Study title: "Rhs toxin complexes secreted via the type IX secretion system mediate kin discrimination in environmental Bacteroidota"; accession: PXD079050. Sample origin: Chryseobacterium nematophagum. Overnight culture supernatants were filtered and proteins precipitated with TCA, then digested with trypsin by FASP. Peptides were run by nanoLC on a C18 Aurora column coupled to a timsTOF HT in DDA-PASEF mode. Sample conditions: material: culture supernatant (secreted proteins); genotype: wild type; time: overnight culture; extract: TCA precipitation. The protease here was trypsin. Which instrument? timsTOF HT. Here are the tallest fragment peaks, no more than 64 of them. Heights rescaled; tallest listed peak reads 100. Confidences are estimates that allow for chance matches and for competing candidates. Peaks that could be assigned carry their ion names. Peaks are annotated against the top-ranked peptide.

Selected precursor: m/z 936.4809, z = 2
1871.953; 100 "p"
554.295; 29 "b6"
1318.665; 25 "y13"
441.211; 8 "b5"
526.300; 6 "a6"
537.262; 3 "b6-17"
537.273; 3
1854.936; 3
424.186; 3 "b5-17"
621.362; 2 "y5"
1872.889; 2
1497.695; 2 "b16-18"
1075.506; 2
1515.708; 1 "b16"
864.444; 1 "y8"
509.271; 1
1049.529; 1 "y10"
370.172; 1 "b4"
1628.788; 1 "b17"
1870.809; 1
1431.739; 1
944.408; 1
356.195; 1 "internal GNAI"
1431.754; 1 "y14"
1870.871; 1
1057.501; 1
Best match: PTGNAIPTANAGADYTIPK, very likely
PTMs: none; Chemical formula: C82H130N22O28; Calculated monoisotopic mass: 1870.9425 Da; Mass error: +2.5 ppm; Matched intensity: 92%; Backbone bonds with an ion: 8 of 18; Cleavage: one end was not made by the enzyme; Stretches of unproven order: P1-N4, P7-A9, N10-A11, G12-D14, Y15-T16, P18-K19